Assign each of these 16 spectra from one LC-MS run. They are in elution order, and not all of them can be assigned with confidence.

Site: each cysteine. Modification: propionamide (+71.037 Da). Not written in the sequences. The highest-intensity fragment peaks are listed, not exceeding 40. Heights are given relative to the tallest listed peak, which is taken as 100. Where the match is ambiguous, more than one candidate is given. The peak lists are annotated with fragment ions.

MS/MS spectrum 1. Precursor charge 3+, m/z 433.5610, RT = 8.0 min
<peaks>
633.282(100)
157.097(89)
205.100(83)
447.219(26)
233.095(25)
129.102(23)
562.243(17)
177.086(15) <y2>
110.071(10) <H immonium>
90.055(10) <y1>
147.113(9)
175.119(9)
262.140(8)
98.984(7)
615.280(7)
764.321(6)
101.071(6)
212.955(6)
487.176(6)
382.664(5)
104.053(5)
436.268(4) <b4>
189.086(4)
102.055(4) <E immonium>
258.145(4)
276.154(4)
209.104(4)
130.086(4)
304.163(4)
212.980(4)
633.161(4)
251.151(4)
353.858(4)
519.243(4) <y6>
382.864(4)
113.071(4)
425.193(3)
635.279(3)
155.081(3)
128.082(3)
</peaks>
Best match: KVAHSEKPGSTSA
Match confidence: fair
Observed mass: 1297.661 Da

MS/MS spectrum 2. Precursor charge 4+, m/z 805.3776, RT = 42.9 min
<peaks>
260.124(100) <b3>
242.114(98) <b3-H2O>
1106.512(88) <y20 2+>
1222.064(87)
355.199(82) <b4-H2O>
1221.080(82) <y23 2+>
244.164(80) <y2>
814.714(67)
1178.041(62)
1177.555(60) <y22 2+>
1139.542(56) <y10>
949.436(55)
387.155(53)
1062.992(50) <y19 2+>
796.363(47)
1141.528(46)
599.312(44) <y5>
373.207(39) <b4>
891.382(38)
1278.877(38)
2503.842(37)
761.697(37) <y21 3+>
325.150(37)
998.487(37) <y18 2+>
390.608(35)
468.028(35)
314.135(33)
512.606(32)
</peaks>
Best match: SATLSSTESAASEVQEEAKGN(deam)GEEPKPEEPK as its M+1 isotope
Match confidence: good
Protein: A-kinase anchoring protein 12 (AKAP12, A0A3Q1MSB2) | Observed mass: 3217.481 Da (M+1 peak)

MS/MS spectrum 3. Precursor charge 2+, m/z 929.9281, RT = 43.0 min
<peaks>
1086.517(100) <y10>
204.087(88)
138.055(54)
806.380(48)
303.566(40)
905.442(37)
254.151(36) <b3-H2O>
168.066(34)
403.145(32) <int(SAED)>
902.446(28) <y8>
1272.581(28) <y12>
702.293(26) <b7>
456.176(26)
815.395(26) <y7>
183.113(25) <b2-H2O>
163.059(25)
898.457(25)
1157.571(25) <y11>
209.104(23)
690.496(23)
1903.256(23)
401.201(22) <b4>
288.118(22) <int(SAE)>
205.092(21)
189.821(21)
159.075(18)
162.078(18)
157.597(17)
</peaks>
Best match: ISAEDADAPSSPNSHVVY
Match confidence: good
Protein: Cadherin-16 (CDH16, Q5E9G7) | Observed mass: 1857.842 Da

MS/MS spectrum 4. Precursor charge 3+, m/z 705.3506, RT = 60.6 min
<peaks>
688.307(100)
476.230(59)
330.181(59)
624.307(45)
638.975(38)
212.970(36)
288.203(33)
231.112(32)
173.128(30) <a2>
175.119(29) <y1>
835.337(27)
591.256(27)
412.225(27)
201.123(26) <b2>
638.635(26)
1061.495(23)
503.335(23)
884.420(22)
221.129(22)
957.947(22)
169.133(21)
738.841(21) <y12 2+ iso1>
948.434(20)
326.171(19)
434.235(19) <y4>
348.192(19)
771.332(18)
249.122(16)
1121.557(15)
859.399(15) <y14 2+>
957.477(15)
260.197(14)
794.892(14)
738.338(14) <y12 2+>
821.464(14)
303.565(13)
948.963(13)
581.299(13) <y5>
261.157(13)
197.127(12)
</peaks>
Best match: VTPVELHDYVQN(deam)HFTSAR
Match confidence: tentative
Alternative assignments: VTPVELHDYVQ(deam)NHFTSAR, speculative
Too few site-determining ions to place the modification firmly.
Observed mass: 2113.030 Da

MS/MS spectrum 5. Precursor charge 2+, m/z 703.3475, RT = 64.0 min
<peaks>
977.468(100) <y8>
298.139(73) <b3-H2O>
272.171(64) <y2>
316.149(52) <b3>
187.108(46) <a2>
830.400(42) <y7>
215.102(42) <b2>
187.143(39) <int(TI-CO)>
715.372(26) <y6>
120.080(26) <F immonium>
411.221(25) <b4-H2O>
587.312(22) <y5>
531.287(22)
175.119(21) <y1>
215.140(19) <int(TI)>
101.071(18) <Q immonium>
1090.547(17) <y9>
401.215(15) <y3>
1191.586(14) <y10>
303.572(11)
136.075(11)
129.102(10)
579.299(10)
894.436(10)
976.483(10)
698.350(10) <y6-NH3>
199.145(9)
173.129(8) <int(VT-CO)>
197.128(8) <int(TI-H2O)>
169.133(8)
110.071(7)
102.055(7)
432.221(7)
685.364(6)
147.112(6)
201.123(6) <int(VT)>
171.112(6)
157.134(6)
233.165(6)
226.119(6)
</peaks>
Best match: DVTIFDQSVQ(deam)PR
Match confidence: firm
Protein: Low-density lipoprotein receptor-related protein 2 (LRP2, F1N6H1) | Observed mass: 1404.680 Da

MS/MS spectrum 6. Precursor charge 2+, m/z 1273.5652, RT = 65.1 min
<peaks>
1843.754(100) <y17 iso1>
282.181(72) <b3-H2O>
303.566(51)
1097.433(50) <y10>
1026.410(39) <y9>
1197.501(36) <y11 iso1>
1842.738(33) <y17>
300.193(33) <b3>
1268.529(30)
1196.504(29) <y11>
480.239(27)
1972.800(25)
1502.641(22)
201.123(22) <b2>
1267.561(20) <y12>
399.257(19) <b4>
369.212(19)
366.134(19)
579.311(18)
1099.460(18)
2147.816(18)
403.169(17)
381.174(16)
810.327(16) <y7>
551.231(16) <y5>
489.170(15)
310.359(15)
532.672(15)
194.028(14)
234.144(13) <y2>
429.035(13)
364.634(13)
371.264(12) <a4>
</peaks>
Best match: VTVVCEPEDYAAVASEMQDSDSK as its M+2 isotope
Match confidence: firm
Protein: Bifunctional purine biosynthesis protein ATIC (ATIC, Q0VCK0) | Observed mass: 2545.116 Da (M+2 peak)

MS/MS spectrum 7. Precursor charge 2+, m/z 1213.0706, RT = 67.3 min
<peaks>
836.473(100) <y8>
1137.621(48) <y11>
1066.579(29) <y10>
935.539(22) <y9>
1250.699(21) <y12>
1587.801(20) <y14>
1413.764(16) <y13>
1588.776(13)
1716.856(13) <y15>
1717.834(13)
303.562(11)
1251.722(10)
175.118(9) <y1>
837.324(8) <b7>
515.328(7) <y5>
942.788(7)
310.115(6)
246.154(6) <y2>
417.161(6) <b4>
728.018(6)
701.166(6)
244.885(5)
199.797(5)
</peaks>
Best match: SVDDYQECYLAMVPSHAVVAR as its M+1 isotope
Match confidence: firm
Protein: Serotransferrin (TF, Q29443) | Observed mass: 2424.127 Da (M+1 peak)

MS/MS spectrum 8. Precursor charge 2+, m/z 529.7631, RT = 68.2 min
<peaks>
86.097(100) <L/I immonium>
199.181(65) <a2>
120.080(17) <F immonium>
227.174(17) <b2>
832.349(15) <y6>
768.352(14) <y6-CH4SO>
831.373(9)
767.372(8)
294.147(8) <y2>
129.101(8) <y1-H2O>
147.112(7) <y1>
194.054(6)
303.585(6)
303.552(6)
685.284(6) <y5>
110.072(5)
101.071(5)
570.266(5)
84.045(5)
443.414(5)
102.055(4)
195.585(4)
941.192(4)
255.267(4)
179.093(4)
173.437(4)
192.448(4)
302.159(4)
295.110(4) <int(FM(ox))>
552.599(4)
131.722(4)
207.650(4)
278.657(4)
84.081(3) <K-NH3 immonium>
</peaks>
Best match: LLFDQ(deam)FM(ox)K
Match confidence: firm
Protein: Acyl-coenzyme A thioesterase THEM4 (THEM4, A1A4L1) | Observed mass: 1057.512 Da

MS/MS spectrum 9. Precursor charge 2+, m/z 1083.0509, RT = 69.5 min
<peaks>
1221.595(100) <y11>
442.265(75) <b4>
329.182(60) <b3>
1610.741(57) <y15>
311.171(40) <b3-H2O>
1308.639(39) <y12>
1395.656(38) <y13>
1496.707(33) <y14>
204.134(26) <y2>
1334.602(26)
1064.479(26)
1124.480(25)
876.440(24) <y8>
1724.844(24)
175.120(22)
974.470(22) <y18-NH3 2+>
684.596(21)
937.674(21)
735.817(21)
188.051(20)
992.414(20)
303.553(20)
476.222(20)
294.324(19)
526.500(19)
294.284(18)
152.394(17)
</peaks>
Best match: ISQLLNTSSPTFELEDSVGK
Match confidence: good
Protein: Secernin-3 (SCRN3, Q17QS0) | Observed mass: 2164.087 Da

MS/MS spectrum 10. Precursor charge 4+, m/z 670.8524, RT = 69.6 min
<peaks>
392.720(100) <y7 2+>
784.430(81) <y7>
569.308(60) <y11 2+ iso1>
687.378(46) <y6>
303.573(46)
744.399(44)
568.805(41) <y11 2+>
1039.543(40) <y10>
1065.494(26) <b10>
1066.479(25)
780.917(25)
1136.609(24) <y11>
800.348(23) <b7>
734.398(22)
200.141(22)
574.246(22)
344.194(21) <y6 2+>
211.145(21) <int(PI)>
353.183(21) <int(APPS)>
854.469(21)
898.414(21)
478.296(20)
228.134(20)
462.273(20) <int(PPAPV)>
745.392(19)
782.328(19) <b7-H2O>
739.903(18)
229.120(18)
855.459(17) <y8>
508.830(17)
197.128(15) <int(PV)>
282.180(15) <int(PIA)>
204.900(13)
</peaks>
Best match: EPPPSYEPPAPVPIAPPSAPPLQSSR as its M+2 isotope
Match confidence: good
Protein: Secretory carrier-associated membrane protein 3 (SCAMP3, Q58DR5) | Observed mass: 2679.380 Da (M+2 peak)

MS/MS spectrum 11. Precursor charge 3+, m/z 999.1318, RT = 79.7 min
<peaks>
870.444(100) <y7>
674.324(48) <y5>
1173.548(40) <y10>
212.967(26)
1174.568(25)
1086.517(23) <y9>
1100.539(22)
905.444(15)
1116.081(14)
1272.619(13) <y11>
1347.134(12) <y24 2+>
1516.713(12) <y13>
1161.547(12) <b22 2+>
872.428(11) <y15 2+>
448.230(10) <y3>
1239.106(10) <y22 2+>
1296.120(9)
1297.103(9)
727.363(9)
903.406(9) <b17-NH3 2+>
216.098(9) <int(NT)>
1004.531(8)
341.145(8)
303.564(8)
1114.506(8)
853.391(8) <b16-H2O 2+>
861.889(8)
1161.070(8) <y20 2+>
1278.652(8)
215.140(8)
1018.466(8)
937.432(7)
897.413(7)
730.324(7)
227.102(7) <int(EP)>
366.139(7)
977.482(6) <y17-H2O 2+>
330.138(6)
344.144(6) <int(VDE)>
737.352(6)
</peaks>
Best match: TSNTDGVN(deam)SFLDKVDEVSSEPVPESWR
Match confidence: tentative
Alternative assignments: TSNTDGVNSFLDKVDEVSSEPVPESWR as its M+1 isotope, speculative; TSN(deam)TDGVNSFLDKVDEVSSEPVPESWR, speculative
Observed mass: 2994.374 Da

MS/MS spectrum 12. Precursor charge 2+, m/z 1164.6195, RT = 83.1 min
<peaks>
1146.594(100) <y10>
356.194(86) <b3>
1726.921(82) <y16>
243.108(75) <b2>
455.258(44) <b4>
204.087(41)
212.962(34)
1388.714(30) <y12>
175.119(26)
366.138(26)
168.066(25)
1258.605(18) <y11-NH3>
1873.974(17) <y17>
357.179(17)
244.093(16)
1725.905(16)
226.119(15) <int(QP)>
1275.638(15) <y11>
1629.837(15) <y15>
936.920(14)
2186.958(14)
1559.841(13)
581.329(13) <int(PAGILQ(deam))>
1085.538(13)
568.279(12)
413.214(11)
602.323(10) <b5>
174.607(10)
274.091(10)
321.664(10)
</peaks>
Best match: NQIVFPAGILQ(deam)PPFFSAQQPK
Match confidence: good
Protein: Neprilysin (MME, E1BPL8) | Observed mass: 2327.224 Da

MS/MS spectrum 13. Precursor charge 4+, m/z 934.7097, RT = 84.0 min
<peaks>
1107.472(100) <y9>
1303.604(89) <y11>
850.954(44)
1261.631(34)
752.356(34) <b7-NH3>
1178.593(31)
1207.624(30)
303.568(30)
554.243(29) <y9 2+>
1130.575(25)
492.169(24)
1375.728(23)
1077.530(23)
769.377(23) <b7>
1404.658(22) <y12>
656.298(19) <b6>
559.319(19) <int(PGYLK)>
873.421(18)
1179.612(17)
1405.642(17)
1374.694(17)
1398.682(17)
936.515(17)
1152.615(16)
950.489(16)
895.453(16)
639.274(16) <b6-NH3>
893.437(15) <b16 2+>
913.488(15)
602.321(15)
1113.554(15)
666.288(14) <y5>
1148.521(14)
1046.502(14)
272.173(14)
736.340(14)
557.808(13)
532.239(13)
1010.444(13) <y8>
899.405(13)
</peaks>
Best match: NANENLLPGYLKPETMLMIWTPVPNTEMSWDK as its M+3 isotope
Match confidence: good
Protein: Serine beta-lactamase-like protein LACTB, mitochondrial (LACTB, P83095) | Observed mass: 3734.810 Da (M+3 peak)

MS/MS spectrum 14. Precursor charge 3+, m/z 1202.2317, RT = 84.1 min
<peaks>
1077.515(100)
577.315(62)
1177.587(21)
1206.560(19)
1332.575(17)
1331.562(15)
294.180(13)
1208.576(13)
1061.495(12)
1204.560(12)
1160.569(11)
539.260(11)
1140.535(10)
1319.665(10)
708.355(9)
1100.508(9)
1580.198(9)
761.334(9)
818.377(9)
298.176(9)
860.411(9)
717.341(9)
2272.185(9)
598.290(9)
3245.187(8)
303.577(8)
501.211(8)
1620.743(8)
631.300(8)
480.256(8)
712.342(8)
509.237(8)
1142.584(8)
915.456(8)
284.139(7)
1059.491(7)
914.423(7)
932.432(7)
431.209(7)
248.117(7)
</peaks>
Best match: none found
Observed mass: 3603.673 Da

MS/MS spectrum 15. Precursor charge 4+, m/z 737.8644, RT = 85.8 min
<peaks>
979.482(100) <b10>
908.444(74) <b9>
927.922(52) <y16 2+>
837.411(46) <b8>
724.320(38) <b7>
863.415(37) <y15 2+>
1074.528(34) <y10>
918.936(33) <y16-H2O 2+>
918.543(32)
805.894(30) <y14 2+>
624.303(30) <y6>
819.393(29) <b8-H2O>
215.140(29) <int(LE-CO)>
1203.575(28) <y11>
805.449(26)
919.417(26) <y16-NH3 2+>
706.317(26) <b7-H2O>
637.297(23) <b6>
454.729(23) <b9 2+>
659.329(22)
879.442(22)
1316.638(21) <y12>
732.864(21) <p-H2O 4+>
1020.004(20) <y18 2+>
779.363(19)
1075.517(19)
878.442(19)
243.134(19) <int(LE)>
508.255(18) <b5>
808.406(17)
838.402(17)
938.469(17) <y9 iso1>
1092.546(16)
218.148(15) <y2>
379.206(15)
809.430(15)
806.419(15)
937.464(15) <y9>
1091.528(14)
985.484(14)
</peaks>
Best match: AADHLESLAAIEDFFLEHEALSTSMAK as its M+2 isotope
Match confidence: firm
Protein: Translation initiation factor eIF2B subunit epsilon (EIF2B5, E1BPB3) | Observed mass: 2947.428 Da (M+2 peak)

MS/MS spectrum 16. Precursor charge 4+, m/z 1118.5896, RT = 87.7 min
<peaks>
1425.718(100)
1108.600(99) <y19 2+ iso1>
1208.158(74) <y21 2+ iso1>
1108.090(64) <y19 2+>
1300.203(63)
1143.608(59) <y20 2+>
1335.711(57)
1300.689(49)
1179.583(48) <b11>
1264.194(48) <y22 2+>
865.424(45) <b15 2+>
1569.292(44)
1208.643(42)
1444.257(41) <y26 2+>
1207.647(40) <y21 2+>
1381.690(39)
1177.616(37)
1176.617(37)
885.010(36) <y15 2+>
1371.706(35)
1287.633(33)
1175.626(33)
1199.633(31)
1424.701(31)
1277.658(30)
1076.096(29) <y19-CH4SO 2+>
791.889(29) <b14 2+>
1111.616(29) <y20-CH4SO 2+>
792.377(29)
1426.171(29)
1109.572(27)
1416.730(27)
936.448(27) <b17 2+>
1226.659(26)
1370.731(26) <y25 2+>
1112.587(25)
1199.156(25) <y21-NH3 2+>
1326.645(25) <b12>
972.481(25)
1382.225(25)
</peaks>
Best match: GVTLFSSTKEEFQQFAAALQAGM(ox)EIGWLRPVIGPQYLLEK as its M+2 isotope
Match confidence: good
Protein: Zeta-crystallin (CRYZ, O97764) | Observed mass: 4470.329 Da (M+2 peak)

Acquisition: Biological source: Bos taurus. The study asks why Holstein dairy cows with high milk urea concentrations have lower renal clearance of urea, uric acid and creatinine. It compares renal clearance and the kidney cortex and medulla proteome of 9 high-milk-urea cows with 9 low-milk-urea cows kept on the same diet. The sample: strain: German Holstein; material: kidney cortex and medulla; medium: total mixed ration, 15% crude protein. Protease for the digest: trypsin. Source instrument: Q Exactive HF.